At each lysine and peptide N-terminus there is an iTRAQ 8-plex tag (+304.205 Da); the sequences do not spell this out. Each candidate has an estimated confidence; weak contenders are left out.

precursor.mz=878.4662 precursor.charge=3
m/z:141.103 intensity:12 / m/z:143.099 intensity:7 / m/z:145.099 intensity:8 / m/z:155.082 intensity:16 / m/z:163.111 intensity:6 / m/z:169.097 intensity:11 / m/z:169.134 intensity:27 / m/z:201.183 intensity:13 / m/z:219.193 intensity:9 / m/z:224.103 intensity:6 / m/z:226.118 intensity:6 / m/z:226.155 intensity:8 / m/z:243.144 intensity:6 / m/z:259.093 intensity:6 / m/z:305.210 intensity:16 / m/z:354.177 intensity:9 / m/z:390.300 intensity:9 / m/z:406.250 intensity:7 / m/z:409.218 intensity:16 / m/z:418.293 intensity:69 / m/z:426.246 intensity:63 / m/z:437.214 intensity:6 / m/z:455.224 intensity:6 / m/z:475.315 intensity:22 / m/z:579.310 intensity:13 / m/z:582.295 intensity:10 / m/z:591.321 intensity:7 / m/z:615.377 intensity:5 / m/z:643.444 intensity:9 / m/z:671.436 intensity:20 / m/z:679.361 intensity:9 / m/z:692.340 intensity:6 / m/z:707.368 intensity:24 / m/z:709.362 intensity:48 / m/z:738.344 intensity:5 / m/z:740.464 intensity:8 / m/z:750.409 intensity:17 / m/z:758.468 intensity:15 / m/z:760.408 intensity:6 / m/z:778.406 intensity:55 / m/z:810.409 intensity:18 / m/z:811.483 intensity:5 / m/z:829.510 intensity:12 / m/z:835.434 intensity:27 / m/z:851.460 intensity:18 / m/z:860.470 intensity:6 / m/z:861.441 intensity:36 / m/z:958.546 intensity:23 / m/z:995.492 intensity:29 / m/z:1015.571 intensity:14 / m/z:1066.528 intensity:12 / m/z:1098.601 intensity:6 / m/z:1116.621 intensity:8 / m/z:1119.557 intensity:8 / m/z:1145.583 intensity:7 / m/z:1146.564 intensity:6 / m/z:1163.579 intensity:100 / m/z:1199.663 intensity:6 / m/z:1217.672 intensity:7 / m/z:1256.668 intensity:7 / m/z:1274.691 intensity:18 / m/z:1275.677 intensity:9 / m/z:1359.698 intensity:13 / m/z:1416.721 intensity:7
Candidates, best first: {"LGPVSAEGTTGPVPAGQTPGEPGPR": "99%"}
Modified residues: only the fixed ones
Molecular formula: C107[13C]7H185N32[15N]O38
Calculated mass: 2632.3763 Da
Error: +0.2 ppm
Matched intensity: 65%
Cleavages seen: 16 of 24
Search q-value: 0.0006
Identified fragments:
y4: 426.246
y7: 709.362
y8: 810.409
y10: 995.492
y11: 1066.528
y12: 1163.579
y12++: 582.295
y14: 1359.698
y15: 1416.721
b1: 418.293
b2: 475.315
b4: 671.436
b5: 758.468
b6: 829.510
b7: 958.546
b8: 1015.571
b9: 1116.621
b10: 1217.672
b11: 1274.691
y4-NH3: 409.218
y7-NH3: 692.340
y12-H2O: 1145.583
y12-NH3: 1146.564
b5-H2O: 740.464
b9-H2O: 1098.601
b10-H2O: 1199.663
b11-H2O: 1256.668
a1: 390.300
a4: 643.444
int. PA-CO: 141.103
int. GP: 155.082
int. PA: 169.097
int. PAG: 226.118
int. PAGQ: 354.177
int. PAGQT: 455.224
cleaved tag: 305.210

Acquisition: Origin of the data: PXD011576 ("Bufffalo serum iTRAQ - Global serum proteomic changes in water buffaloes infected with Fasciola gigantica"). The specimen is from Bos taurus. Conditions of this sample: material: serum; extract: abundant protein depletion (ProteoMiner), tryptic peptides. Cleavage enzyme: trypsin. The mass spectrometer used was LTQ Orbitrap, with HCD as the fragmentation method.